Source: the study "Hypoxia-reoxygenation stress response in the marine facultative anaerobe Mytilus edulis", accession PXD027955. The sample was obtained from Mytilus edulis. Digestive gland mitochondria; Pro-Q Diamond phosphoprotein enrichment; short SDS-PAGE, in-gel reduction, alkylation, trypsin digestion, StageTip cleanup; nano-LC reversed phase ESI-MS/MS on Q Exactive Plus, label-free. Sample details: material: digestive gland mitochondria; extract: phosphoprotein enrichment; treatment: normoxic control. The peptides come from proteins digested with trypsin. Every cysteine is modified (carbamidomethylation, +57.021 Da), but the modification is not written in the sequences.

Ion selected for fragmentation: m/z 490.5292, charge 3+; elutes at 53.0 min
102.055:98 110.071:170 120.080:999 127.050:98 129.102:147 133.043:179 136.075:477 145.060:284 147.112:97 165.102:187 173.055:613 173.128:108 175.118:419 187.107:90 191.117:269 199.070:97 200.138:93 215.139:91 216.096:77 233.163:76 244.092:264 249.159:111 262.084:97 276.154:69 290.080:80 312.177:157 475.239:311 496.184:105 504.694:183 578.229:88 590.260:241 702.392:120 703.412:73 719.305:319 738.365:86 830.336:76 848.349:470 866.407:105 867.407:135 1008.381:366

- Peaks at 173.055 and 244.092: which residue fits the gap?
  The spacing of 71.037 matches alanine (A), whose residue mass is 71.037.

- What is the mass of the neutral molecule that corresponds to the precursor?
  Mass (neutral) 1468.566 Da, computed as (m/z − 1.00728) × 3.

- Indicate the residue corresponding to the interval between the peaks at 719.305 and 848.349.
  The gap equals 129.044 and corresponds to glutamate (E), which has a residue mass of 129.043.

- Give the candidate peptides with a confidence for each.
  DGAAFCEEDYHR
Match confidence: 99%

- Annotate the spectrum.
  immonium E (102.06) | immonium H (110.07) | immonium F (120.08) | immonium C(cam) (133.04) | immonium Y (136.08) | a2 (145.06) | b2 (173.06) | y1 (175.12) | a3 (216.10) | b3 (244.09) | internal-CE-CO (262.08) | internal-CE (290.08) | y2 (312.18) | y3 (475.24) | y7-NH3^2 (496.18) | y7^2 (504.69) | y8^2 (578.23) | y4 (590.26) | y5 (719.31) | y6-H2O (830.34) | y6 (848.35) | y7 (1008.38)